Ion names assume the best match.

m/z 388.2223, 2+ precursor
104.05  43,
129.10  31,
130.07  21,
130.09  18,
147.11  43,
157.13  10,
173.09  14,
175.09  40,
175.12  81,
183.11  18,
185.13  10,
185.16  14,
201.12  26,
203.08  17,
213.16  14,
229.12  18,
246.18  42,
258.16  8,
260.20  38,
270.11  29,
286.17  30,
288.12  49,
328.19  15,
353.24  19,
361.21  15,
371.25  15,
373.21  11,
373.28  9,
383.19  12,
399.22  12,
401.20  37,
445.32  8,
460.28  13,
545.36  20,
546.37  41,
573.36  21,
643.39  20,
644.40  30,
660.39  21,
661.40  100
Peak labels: 147.11: y1 | 104.05: imm. M | 246.18: y2 | 175.09: a2 | 129.10: y1-H2O | 644.40: y6 | 573.36: y5 | 130.09: y1-NH3 | 203.08: b2 | 328.19: int. IVD | 361.21: y3 | 460.28: y4 | 399.22: int. AIVD
Top hit: MAIVDVK
Match confidence: firm, 99%
Chemical formula: C34H62N8O10S
Monoisotopic mass: 774.4310 Da
Mass error: -1.2 ppm
Backbone bonds with an ion: 6 of 6
Cleavage: one end was not made by the enzyme

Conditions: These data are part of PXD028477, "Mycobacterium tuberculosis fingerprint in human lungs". The study covers Homo sapiens and Mycobacterium tuberculosis H37Rv. Recorded for this sample: material: exhaled breath condensate; extract: total protein, trypsin digest. Protease used: trypsin. Acquisition instrument: Q Exactive HF-X.